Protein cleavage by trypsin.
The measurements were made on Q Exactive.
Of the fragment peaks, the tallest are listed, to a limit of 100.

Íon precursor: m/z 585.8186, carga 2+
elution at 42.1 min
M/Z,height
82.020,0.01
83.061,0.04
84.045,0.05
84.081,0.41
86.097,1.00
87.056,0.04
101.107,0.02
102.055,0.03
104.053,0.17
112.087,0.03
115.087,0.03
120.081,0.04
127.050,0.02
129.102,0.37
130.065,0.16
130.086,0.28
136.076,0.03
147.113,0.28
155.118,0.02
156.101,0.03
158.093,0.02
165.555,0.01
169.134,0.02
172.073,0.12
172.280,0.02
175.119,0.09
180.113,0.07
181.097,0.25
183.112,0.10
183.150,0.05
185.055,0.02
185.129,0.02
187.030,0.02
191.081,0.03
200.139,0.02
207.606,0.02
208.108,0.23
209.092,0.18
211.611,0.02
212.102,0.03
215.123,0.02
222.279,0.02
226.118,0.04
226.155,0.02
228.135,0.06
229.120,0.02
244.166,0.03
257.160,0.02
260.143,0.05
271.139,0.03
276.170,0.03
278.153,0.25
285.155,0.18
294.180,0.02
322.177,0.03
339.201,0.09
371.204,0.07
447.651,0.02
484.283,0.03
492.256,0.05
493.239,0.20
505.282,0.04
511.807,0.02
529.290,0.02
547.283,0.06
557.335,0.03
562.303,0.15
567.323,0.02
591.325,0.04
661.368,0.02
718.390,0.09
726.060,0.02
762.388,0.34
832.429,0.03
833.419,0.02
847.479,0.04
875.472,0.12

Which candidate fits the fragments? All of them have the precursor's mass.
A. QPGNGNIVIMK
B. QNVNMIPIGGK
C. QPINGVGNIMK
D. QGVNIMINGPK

Candidate C, QPINGVGNIMK.

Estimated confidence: almost certain
Fragment annotation: immonium Q-NH3 = 84.045, immonium K-NH3 = 84.081, immonium L/I = 86.097, immonium N = 87.056, immonium K = 101.107, immonium M = 104.053, y1-H2O = 129.102, y1-NH3 = 130.086, y1 = 147.113, internal-NG = 172.073, internal-IN-CO = 200.139, b2-H2O = 208.108, b2-NH3 = 209.092, b2 = 226.118, internal-IN = 228.135, y2-H2O = 260.143, internal-NGV = 271.139, y2 = 278.153, internal-ING = 285.155, b3-NH3 = 322.177, b3 = 339.201, b5-H2O = 492.256, b5-NH3 = 493.239, y4 = 505.282, y5 = 562.303, b6-H2O = 591.325, y6 = 661.368, y7 = 718.390, b8-H2O = 762.388, y8 = 832.429, b9-H2O = 875.472